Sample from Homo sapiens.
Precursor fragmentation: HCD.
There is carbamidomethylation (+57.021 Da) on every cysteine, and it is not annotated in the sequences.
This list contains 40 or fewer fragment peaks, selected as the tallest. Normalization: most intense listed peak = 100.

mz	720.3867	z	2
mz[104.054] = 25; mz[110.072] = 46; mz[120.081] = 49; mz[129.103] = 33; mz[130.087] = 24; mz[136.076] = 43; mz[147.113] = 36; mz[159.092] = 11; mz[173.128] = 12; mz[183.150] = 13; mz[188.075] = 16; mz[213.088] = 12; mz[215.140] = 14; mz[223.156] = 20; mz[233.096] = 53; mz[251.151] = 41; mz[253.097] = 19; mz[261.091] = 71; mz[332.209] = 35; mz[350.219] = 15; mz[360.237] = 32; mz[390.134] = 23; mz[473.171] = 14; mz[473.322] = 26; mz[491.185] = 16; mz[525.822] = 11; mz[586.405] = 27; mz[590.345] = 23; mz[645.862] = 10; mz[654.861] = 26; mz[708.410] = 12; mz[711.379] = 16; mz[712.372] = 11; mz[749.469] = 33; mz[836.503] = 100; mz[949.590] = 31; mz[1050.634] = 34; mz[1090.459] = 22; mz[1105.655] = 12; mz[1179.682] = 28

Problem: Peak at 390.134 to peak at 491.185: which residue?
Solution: The difference is 101.051, which corresponds to threonine (T), residue mass 101.048.

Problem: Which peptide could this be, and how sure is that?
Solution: MEETLSYLLGRK (confidence 99%)

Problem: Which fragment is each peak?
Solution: imm(M) = 104.054 | y1-H2O = 129.103 | y1-NH3 = 130.087 | imm(Y) = 136.076 | y1 = 147.113 | int. TL = 215.140 | a2 = 233.096 | b2 = 261.091 | y3 = 360.237 | b3 = 390.134 | b4-H2O = 473.171 | y4 = 473.322 | b4 = 491.185 | y9++ = 525.822 | y5 = 586.405 | y10++ = 590.345 | y11-H2O++ = 645.862 | y11++ = 654.861 | p-H2O++ = 711.379 | y6 = 749.469 | y7 = 836.503 | y8 = 949.590 | y9 = 1050.634 | y10 = 1179.682